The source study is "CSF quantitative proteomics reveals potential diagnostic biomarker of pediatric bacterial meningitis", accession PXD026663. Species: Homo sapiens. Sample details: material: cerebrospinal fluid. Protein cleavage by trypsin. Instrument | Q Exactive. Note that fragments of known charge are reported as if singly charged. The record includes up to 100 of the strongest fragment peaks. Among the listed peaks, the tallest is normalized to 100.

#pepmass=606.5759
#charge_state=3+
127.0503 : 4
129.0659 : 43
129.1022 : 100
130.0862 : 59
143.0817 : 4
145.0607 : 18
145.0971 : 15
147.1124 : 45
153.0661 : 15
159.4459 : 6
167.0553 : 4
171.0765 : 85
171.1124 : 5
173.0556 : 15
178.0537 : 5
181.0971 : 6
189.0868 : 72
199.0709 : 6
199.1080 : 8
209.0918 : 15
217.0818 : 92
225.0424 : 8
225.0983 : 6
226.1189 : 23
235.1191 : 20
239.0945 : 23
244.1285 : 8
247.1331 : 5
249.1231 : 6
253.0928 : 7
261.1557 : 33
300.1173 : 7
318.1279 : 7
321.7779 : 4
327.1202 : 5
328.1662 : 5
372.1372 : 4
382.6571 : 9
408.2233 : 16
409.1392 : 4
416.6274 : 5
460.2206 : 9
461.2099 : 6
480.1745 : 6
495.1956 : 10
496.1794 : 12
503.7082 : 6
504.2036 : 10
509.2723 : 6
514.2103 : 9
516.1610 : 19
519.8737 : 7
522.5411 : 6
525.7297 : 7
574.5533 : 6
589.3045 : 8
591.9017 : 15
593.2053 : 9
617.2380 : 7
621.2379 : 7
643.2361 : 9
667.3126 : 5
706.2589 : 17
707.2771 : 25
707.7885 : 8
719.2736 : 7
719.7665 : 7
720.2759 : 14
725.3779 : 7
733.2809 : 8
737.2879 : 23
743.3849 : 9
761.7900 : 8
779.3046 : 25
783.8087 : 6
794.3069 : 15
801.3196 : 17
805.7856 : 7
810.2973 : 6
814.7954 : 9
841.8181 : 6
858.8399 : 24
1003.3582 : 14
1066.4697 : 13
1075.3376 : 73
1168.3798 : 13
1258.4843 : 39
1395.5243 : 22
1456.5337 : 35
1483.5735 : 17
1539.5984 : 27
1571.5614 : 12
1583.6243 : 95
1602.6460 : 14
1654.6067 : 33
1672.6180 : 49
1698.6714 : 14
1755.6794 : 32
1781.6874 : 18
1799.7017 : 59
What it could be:
  TDTSHHDQDHPTFNK and a calcium ion in place of two protons (+37.947 Da), position not fixed by the fragments (confidence 90%)
Protein's organism: Homo sapiens
Measured neutral mass: 1816.706 Da
Fragment assignments: 129.10: y1-H2O, 130.09: y1-NH3, 147.11: y1, 171.11: int(PT-CO), 181.10: int(PT-H2O), 189.09: a2, 199.07: b2-H2O, 199.11: int(PT), 217.08: b2, 225.10: int(SH), 235.12: int(HP), 244.13: y2-NH3, 249.12: int(TF), 253.09: int(HD), 261.16: y2, 300.12: b3-H2O, 318.13: b3, 408.22: y3, 460.22: int(PTFN), 503.71: y8-H2O^2+, 504.20: y8-NH3^2+, 509.27: y4, 589.30: y5-NH3, 707.28: y11^2+, 725.38: y6-H2O, 743.38: y6, 794.31: b7, 801.32: y13^2+, 858.84: y14^2+, 1075.34: b9, 1258.48: y10-H2O, 1483.57: y12-NH3, 1583.62: y13-H2O, 1698.67: y14-H2O